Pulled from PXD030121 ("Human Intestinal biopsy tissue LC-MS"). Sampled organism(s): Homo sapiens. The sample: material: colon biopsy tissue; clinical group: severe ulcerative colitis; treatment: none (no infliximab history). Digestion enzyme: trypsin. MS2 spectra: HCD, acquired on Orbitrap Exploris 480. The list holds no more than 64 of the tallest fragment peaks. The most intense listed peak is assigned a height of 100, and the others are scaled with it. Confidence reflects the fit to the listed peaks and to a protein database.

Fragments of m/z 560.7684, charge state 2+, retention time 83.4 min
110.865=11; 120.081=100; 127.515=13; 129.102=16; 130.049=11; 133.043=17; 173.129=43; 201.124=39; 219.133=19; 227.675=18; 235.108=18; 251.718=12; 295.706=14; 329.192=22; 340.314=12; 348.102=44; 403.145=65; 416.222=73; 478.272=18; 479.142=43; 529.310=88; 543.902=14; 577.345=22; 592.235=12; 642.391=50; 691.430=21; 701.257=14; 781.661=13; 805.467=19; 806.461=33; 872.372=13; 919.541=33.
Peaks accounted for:
120.08 Imm-F
173.13 LS-CO internal
201.12 LS internal
329.19 y3
348.10 b3
416.22 y4
479.14 b4
529.31 y5
592.24 b5
642.39 y6
Leading candidate: C[+39.9949]FGMLLSPGR - favoured
Observed mass: 1119.522 Da